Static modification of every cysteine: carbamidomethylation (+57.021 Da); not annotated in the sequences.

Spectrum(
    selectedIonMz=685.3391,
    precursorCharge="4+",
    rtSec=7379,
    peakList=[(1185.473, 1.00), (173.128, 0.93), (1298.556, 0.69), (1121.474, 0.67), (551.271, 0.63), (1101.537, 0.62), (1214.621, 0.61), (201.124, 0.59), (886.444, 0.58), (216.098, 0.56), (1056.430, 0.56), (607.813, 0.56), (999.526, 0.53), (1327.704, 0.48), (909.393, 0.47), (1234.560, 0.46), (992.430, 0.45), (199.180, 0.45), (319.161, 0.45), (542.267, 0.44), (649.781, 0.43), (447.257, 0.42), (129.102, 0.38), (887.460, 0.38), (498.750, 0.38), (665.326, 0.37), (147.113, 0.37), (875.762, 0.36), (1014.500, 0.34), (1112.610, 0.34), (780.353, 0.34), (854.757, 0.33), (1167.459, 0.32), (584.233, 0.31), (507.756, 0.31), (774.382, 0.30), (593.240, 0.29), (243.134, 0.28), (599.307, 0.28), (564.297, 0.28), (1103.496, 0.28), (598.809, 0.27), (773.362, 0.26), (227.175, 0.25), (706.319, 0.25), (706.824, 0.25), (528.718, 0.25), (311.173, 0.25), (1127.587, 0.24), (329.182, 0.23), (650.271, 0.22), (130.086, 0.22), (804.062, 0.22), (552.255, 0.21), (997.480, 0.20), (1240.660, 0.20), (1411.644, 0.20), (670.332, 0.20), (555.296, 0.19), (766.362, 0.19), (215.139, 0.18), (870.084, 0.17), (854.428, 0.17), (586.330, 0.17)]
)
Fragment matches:
* 147.113 = y1 +K
* 319.161 = y3 +GD
* 447.257 = y4 +K
* 665.326 = y5 +W[Dioxidation]
* 780.353 = y6 +D
* 909.393 = y7 +E
* 1056.430 = y8 +M[Oxidation]
* 528.718 = y8(2+)
* 1185.473 = y9 +E
* 593.240 = y9(2+)
* 1298.556 = y10 +I
* 649.781 = y10(2+)
* 1411.644 = y11 +L
* 706.319 = y11(2+)
* 766.362 = y19(3+)
* 804.062 = y20(3+) +L
* 875.762 = y22(3+) +SQ
* 201.124 = b2 +IS
* 329.182 = b3 +Q
* 1214.621 = b11
* 607.813 = b11(2+)
* 1327.704 = b12 +L
* 129.102 = y1-H2O
* 130.086 = y1-NH3
* 992.430 = y8-CH4SO
* 1121.474 = y9-CH4SO
* 1167.459 = y9-H2O
* 584.233 = y9-H2O(2+)
* 1234.560 = y10-CH4SO
* 311.173 = b3-H2O
* 598.809 = b11-H2O(2+)
* 599.307 = b11-NH3(2+)
* 173.128 = a2
* 199.180 = int(LL-CO)
* 215.139 = int(LT)
* 216.098 = int(SQ)
* 227.175 = int(LL)
* 243.134 = int(EL)
* 706.824 = y11(2+)+i
Top candidate: ISQLTRMGPTELLIEM[Oxidation]EDW[Dioxidation]KGDK [high, 90%]
PTMs: oxidation on M16 and dioxidation on W19 | Elemental formula: C117H192N30O41S2 | Calculated mass: 2737.3303 Da | Share of listed intensity explained: 67% | Species: Homo sapiens | Observed mass: 2737.327 Da | Order not shown by the fragments: T5-E11, G21-D22

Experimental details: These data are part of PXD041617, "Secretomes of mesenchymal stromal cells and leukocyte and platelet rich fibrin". Sampled organism(s): Homo sapiens. The study compares the secreted proteome of human bone marrow mesenchymal stromal cells with that of leukocyte- and platelet-rich fibrin, an established growth-factor therapy, in the context of wound healing and regeneration. Conditioned media from three donors per group were analysed by label-free quantitative proteomics, with an additional pooled sample per group. Digest: trypsin. Data were collected with HCD fragmentation on LTQ Orbitrap Elite.